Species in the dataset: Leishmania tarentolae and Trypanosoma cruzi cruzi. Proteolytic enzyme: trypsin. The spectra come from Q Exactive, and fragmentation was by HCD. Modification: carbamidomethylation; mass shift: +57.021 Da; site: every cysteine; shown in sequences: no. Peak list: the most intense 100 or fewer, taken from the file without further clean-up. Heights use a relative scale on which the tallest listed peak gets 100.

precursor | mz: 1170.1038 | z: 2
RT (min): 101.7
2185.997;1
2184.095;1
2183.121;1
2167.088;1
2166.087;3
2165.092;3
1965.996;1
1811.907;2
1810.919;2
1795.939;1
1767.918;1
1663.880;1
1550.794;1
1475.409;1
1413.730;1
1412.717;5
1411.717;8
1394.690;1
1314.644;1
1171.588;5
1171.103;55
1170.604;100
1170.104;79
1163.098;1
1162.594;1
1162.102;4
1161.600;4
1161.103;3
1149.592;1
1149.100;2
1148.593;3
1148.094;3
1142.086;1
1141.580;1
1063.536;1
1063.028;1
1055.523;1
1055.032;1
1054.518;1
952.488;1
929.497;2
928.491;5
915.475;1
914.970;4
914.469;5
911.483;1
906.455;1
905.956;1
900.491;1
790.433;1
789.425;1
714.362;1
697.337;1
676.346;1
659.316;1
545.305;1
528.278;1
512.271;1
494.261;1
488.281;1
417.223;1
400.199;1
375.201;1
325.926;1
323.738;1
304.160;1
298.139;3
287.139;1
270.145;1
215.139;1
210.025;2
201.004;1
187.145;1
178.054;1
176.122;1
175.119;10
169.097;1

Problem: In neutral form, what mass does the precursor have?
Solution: 2338.193 Da; that is (m/z − 1.00728) times 2.

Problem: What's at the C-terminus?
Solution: Arginine, symbol R.

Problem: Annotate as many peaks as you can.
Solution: 175.119 y1 | 304.160 y2 | 375.201 y3 | 488.281 y4 | 545.305 y5 | 676.346 y6 | 789.425 y7 | 952.488 y8 | 1314.644 y11 | 1411.717 y12 | 914.469 y15 2+ | 1063.028 y18 2+ | 215.139 b2 | 512.271 b5 | 928.491 b8 | 1550.794 b13 | 1663.880 b14 | 2165.092 b19 | 287.139 y2-NH3 | 528.278 y5-NH3 | 659.316 y6-NH3 | 1394.690 y12-NH3 | 1810.919 y15-NH3 | 905.956 y15-NH3 2+ | 1054.518 y18-NH3 2+ | 494.261 b5-H2O | 187.145 a2 | 900.491 a8 | 1161.103 prec-H2O 2+ | 1170.104 prec 2+ | 169.097 int. PA | 270.145 int. TPA | 298.139 int. PAE | 417.223 int. PYR | 714.362 int. PAEPYR | 176.122 y1 isotope | 790.433 y7 isotope | 906.455 y15-NH3 2+ isotope | 914.970 y15 2+ isotope | 915.475 y15 2+ 2nd isotope | 929.497 b8 isotope | 1063.536 y18 2+ isotope | 1161.600 prec-H2O 2+ isotope | 1162.102 prec-H2O 2+ 2nd isotope | 1162.594 prec-H2O 2+ 3rd isotope | 1170.604 prec 2+ isotope | 1171.103 prec 2+ 2nd isotope | 1412.717 y12 isotope | 1413.730 y12 2nd isotope | 2166.087 b19 isotope | 2167.088 b19 2nd isotope

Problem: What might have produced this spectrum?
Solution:
1. LTPAEPYRPPHQYLMGLAER, confident, 99%

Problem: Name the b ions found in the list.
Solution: b2, b5, b8, b13, b14 and b19.

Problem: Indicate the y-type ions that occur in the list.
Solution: y1, y2, y3, y4, y5, y6, y7, y8, y11, y12, y15 and y18.

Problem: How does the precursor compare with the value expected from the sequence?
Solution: Calculated m/z: 1170.1019; error: +1.6 ppm.

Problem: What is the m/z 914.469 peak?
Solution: m/z 914.469, ion y15 2+, the last 15 residues (PYRPPHQYLMGLAER), charge 2+.